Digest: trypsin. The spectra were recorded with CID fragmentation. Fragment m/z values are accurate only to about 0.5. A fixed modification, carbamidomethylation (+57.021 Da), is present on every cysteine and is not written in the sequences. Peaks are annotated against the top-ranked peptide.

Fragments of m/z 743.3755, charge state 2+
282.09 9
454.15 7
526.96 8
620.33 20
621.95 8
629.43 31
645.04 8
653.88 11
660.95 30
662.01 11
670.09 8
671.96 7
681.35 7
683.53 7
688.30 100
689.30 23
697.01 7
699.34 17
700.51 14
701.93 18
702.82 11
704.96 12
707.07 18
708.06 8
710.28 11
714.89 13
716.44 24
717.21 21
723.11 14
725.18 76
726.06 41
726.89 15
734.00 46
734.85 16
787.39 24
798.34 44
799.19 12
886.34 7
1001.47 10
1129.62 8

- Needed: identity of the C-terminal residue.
  K, that is, lysine.

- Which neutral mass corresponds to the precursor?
  In daltons, 1484.736, from (m/z − 1.00728) × 2.

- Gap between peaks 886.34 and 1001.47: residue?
  The distance between the peaks is 115.13, which fits the residue mass of aspartate (D), 115.03.

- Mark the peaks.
  688.30 y6
787.39 y7 +V
886.34 y8 +V
1001.47 y9 +D
1129.62 y10 +Q
629.43 y11^2 +Q
699.34 b6
798.34 b7 +V
681.35 b6-H2O
734.00 precursor-H2O^2
689.30 y6+i
799.19 b7+i

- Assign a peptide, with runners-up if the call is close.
  - VEQQDVVPSEEVK, 99%

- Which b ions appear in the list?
  b6 and b7.

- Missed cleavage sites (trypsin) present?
  Missed cleavages: none.

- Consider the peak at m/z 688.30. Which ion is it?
  Identity of m/z 688.30: y6 - the last 6 residues (PSEEVK), charge 1+.